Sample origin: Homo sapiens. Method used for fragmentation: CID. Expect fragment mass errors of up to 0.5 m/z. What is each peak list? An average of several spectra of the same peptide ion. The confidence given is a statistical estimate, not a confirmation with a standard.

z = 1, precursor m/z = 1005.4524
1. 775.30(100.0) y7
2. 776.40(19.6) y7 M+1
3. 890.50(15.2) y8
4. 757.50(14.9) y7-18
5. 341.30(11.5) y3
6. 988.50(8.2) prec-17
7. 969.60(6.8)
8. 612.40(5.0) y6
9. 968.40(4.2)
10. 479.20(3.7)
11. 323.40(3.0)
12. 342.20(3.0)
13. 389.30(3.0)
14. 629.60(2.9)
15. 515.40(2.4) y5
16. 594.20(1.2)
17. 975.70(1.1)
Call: DDYPSSPPK
Confidence in the match: 0.99
Not ruled out: nothing close
Modifications: none | Formula: C44H64N10O17 | Calculated mass: 1004.4451 Da | Explained intensity: 86%